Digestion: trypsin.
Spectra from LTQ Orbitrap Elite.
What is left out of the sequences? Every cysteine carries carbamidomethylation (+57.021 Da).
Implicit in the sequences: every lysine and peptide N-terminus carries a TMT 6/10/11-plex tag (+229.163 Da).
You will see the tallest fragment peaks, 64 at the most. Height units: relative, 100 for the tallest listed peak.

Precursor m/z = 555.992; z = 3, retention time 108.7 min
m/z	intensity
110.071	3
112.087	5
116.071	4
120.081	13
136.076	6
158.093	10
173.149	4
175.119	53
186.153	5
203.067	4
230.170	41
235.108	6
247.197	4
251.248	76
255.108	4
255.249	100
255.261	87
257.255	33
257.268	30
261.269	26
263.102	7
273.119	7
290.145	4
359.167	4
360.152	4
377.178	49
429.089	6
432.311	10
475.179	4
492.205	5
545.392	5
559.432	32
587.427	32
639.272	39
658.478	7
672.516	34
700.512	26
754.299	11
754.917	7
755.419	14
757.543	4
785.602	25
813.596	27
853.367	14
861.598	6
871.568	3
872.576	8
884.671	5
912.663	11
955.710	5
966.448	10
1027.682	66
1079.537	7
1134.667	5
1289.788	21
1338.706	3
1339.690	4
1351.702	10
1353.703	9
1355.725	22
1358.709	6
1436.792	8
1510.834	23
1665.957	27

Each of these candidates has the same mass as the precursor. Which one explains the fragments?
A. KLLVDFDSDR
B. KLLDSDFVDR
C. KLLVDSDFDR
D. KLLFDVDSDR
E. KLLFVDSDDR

Answer: A (KLLVDFDSDR).

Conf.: 0.99
Peak assignments:
  112.087 imm(R-NH3)
  120.081 imm(F)
  158.093 y(1)-NH3
  175.119 y(1)
  203.067 int DS
  230.170 cleaved tag
  235.108 int DF-CO
  263.102 int DF
  273.119 y(2)-NH3
  290.145 y(2)
  359.167 y(3)-H2O
  360.152 y(3)-NH3
  377.178 y(3)
  475.179 y(4)-NH3
  492.205 y(4)
  559.432 a(1)
  587.427 b(1)
  639.272 y(5)
  672.516 a(2)
  700.512 b(2)
  754.299 y(6)
  785.602 a(3)
  813.596 b(3)
  853.367 y(7)
  884.671 a(4)
  912.663 b(4)
  966.448 y(8)
  1027.682 b(5)
  1079.537 y(9)
  1289.788 b(7)
  1665.957 precursor